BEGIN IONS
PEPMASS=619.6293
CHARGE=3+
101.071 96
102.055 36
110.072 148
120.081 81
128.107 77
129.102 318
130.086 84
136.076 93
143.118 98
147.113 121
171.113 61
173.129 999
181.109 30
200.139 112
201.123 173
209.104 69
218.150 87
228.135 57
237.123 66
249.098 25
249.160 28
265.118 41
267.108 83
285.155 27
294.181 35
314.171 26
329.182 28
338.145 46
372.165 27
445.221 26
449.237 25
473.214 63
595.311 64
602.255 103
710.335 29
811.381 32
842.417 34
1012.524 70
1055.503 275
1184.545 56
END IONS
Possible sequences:
1) TVTYAHEPFTDFTEAK (0.99)
Modified residues: none; Theoretical neutral mass: 1855.8628 Da; Protein match: 1-pyrroline-5-carboxylate dehydrogenase (rocA, P39634); Location: 2-17; Measured neutral mass: 1855.866 Da; Stretches of unproven order: T1-V2, T3-H6, P8-F9, F12-E14
Peak annotations:
* 147.113 = y1
* 218.150 = y2
* 595.311 = y5
* 710.335 = y6
* 811.381 = y7
* 1055.503 = y9
* 1184.545 = y10
* 201.123 = b2
* 129.102 = y1-H2O
* 130.086 = y1-NH3
* 200.139 = y2-H2O
* 329.182 = y3-H2O
* 173.129 = a2
* 181.109 = int AH-CO
* 209.104 = int AH
* 237.123 = int TY-CO
* 249.098 = int HE-H2O
* 265.118 = int TY
* 267.108 = int HE
* 338.145 = int AHE
* 372.165 = int YAH
* 473.214 = int TYAH
* 102.055 = imm E
* 110.072 = imm H
* 120.081 = imm F
* 136.076 = imm Y

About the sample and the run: The material is from Bacillus subtilis subsp. subtilis str. 168. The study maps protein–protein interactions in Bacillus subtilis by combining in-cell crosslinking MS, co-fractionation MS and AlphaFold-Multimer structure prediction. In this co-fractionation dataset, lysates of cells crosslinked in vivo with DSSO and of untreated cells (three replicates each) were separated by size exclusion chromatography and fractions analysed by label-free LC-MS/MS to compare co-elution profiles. Sample details: strain: 168. Digested with trypsin. The peptides were measured on Q Exactive.